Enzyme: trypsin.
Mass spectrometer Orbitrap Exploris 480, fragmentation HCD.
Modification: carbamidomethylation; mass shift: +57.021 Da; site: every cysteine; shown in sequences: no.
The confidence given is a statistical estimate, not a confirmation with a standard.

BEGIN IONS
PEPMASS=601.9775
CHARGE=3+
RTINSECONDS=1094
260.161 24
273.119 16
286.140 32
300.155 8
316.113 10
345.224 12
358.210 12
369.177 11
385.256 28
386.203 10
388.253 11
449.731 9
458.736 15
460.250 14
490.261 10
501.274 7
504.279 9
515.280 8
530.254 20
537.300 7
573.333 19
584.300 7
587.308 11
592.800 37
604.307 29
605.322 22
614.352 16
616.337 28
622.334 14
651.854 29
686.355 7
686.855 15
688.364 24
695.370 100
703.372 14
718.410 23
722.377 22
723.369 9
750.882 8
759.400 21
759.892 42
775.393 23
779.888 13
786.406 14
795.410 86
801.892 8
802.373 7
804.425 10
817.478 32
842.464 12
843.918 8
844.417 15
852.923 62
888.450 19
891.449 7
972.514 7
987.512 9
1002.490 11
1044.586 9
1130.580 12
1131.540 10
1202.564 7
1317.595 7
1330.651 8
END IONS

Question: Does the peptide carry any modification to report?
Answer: Nope.

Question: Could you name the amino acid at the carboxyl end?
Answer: It is glutamine (Q).

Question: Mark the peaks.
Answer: 260.161: y2, 388.253: y3, 537.300: y9(2+), 616.337: y11(2+), 651.854: y12(2+), 695.370: y13(2+), 759.892: y14(2+), 795.410: y15(2+), 852.923: y16(2+), 286.140: b3, 587.308: y5-NH3, 786.406: y7-H2O, 686.855: y13-NH3(2+), 750.882: y14-H2O(2+), 843.918: y16-H2O(2+), 316.113: internal DAE, 844.417: y16-H2O(2+) iso1

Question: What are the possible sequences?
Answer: VDAESASALRAESEKIQ
Confidence: 0.90
Probable co-eluting peptide: SKVEAVLDASTVNTGNAK [z=3] - 490.261: y5, 515.280: b5, 604.307: y6, 614.352: b6, 703.372: y7, 804.425: y8, 842.464: b8, 891.449: y9